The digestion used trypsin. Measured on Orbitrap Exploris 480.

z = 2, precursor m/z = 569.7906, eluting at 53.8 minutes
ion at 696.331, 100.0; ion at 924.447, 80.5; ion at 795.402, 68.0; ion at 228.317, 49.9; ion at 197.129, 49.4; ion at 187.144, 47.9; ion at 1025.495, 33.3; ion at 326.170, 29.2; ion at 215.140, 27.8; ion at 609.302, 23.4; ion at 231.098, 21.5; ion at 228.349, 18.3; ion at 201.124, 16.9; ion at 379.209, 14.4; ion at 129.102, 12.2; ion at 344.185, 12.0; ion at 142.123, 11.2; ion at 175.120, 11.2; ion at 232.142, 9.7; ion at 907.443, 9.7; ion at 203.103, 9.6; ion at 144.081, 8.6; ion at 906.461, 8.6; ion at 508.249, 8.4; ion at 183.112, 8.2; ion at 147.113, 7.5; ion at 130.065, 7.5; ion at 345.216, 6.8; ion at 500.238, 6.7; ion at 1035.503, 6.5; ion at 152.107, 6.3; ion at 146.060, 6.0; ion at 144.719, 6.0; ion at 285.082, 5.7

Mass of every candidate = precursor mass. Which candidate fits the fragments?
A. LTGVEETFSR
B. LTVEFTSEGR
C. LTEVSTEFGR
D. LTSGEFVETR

The peptide is LTEVSTEFGR (C).

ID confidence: very strong, 99%
Peak identities: 175.12 = y1, 187.14 = a2, 197.13 = b2-H2O, 203.10 = internal TE-CO, 215.14 = b2, 231.10 = internal TE, 232.14 = y2, 326.17 = b3-H2O, 344.19 = b3, 379.21 = y3, 508.25 = y4, 609.30 = y5, 696.33 = y6, 795.40 = y7, 907.44 = b8, 924.45 = y8, 1025.50 = y9